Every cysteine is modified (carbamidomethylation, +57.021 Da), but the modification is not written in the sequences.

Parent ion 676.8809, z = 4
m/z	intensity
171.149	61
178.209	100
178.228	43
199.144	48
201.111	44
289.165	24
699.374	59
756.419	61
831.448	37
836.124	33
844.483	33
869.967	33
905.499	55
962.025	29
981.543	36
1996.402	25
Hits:
- VVVGNK[GG]ALADILSESLHSLATSLPR, strong, 90%
Modified residues: a diglycine remnant of ubiquitin on K6; Monoisotopic mass: 2703.4919 Da; Precursor mass error: +0.9 ppm; Cleavages seen: 7 of 24; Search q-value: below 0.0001; Taxon: Homo sapiens; Observed mass: 2703.494 Da; Order not fixed by the main ion series: V3-A7, D10-L12, S13-L16, S18-R25
Peak annotations: 171.149 = a2+; 699.374 = y13++; 905.499 = y17++; 199.144 = b2+; 981.543 = y9+; 836.124 = y23+++; 844.483 = y8+; 869.967 = y16++; 962.025 = y18++

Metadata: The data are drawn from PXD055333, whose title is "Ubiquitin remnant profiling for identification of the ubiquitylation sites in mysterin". Organism(s): Homo sapiens. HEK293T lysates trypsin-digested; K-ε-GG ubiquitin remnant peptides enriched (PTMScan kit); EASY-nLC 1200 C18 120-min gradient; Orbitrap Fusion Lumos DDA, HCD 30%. The sample: strain: HEK293T; material: cells; genotype: mysterin RING finger mutant (H4014N) overexpression; extract: K-ε-GG ubiquitin remnant peptide enrichment. The peptides result from digestion with trypsin. MS2 spectra: HCD, acquired on Orbitrap Fusion Lumos.